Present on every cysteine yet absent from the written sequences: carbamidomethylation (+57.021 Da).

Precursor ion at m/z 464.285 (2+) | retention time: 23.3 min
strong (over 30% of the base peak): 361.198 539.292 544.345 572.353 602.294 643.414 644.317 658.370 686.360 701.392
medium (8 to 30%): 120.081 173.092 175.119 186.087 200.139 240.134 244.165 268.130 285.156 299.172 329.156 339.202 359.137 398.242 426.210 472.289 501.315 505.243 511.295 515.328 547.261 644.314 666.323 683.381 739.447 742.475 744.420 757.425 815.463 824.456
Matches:
1) ANVVANLVK (90%)
Theoretical neutral mass: 926.5549 Da | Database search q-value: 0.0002 | Organism: Chlamydomonas reinhardtii | Precursor neutral mass: 926.555 Da
Marked peaks: y(5) at 544.345, y(6) at 643.414, y(7) at 742.475, b(2) at 186.087, b(3) at 285.156, b(3)-NH3 at 268.130
Further peaks fit a co-eluting peptide: GRDPLFVPCTPK, charge 3, m/z 462.91; its peaks: y(2) at 244.165, b(3) at 329.156, b(4) at 426.210, y(4) at 505.243, b(5) at 539.292, y(5) at 602.294, b(6) at 686.360

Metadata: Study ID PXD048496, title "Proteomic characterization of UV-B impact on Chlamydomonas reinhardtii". Derived from Chlamydomonas reinhardtii. Sample details: material: cells, membrane-enriched pellet; treatment: UV-B; time: 16 h; medium: High Salt Medium. Enzyme used for proteolysis: trypsin. Spectra from Q Exactive HF.